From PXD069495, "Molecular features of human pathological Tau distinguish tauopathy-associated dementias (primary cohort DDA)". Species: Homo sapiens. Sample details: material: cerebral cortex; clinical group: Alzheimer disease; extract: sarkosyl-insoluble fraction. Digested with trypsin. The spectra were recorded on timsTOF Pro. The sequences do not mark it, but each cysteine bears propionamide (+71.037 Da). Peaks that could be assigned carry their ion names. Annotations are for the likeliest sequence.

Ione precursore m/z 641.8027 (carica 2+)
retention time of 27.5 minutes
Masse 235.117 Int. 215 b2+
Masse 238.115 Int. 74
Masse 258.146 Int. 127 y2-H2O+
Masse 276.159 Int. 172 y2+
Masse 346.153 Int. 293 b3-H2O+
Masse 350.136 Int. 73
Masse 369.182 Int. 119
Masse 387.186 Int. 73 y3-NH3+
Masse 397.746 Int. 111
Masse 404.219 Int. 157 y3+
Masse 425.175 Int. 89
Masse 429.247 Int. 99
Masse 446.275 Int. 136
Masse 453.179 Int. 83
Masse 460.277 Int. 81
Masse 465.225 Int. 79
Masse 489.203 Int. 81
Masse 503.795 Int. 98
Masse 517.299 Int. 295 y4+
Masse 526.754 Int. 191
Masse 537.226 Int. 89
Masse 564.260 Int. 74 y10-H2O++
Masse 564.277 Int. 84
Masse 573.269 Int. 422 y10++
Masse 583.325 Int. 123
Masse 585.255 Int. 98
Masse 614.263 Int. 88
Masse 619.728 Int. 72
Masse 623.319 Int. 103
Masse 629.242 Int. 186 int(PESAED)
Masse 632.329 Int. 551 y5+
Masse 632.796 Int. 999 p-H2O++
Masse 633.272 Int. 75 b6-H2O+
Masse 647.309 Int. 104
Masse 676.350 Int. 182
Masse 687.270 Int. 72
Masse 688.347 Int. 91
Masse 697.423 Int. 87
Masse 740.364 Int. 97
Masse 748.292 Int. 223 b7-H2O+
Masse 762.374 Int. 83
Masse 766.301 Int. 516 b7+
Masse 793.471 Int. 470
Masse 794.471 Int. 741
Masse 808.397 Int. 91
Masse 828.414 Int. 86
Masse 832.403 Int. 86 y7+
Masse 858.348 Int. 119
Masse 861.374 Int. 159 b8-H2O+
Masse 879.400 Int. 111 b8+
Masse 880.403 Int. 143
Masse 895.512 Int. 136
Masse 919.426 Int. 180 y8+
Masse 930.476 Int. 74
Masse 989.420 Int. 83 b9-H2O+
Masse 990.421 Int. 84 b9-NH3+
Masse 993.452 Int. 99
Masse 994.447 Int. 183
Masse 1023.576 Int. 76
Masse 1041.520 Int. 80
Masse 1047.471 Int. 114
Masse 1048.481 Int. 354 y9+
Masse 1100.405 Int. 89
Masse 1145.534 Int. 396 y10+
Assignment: HPESAEDLQEK
Match probability: 99%
PTMs: none
Elemental formula: C53H83N15O22
Monoisotopic mass: 1281.5837 Da
Precursor error: +5.6 ppm
Matched intensity: 53%
Backbone bonds with an ion: 8 of 10
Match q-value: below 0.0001
Protein match: Spectrin alpha chain, non-erythrocytic 1 (SPTAN1, Q13813)
Organism: Homo sapiens
Observed mass: 1281.591 Da
Order taken from the database: A5-E6, E10-K11